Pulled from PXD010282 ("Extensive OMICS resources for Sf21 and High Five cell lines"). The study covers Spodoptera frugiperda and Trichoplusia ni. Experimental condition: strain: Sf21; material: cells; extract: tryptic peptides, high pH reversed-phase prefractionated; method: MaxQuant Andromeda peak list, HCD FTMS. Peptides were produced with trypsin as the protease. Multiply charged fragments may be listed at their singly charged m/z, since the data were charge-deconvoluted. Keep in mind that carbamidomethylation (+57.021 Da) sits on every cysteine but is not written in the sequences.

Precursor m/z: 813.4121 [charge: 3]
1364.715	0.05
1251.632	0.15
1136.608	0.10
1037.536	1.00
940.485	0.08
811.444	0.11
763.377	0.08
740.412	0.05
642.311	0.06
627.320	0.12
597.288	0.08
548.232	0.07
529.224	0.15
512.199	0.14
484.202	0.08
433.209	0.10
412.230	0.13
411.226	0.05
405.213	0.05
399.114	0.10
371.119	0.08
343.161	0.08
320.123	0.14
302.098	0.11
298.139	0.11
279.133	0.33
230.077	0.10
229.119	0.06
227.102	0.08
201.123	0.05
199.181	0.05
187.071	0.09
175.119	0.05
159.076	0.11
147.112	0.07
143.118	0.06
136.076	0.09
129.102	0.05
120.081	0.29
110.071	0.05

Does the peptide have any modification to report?
Yes, record deamidation on N1.

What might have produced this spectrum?
1. N(+0.98)ADNLLLDGFLDVPEALSQHQK, probability 0.95

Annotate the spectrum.
y1+ = 147.112, y3+ = 412.230, y5+ = 627.320, y7+ = 811.444, y8+ = 940.485, y9+ = 1037.536, y10+ = 1136.608, y11+ = 1251.632, y12+ = 1364.715, b2+ = 187.071, b3+ = 302.098, b5+ = 529.224, b6+ = 642.311, y1-H2O+ = 129.102, b4-NH3+ = 399.114, b5-NH3+ = 512.199, a2+ = 159.076, int(LS) = 201.123, int(PE) = 227.102, int(LD) = 229.119, int(DN) = 230.077, int(PEA) = 298.139, int(DGF) = 320.123, int(DNL) = 343.161, int(PEAL) = 411.226, int(LDGF) = 433.209, immonium H = 110.071, immonium F = 120.081

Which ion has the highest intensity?
The peak at m/z 1037.536 belongs to y9+, i.e. the last 9 residues (PEALSQHQK), charge 1+.

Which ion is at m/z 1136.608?
It is y10+ at m/z 1136.608: the last 10 residues (VPEALSQHQK), charge 1+.

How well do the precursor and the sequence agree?
Referenced to the computed m/z of 813.4114, the error is +0.8 ppm.